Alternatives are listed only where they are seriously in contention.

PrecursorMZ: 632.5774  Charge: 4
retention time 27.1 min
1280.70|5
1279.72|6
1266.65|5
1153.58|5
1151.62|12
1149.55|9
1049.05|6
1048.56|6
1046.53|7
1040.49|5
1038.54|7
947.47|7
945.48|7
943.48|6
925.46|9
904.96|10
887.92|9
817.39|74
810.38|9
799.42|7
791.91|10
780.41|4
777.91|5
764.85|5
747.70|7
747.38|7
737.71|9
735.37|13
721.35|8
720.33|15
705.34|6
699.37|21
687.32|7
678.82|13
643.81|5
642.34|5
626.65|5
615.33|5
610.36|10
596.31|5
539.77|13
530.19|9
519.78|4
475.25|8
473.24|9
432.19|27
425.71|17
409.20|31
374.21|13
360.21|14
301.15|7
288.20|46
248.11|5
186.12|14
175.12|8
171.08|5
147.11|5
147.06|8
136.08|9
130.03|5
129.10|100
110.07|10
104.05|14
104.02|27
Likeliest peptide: MGKDPITC[Propionamide]RPADLIKPGMEDLR, favoured
Assignments:
y1+ 175.12
y2+ 288.20
y6+ 720.33
y7+ 817.39
y7++ 409.20
y8+ 945.48
y8++ 473.24
y16++ 943.48
y18++ 1048.56
y18+++ 699.37
y19+++ 737.71
y20+++ 780.41
y21+++ 799.42
b4+ 432.19
b12++ 678.82
b13++ 735.37
b14++ 791.91
internal-GK 186.12
internal-GKD 301.15
internal-PGMED 530.19
internal-PITC[Propionamide]R 642.34
imm. M 104.05

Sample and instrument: Organism of origin: Akkermansia muciniphila ATCC BAA-835. Experimental condition: strain: MucT (ATCC BAA-835); material: cells; medium: basal medium; treatment: vehicle control; time: 12 h. The protease here was trypsin. Spectra from Orbitrap Exploris 480, fragmentation method HCD.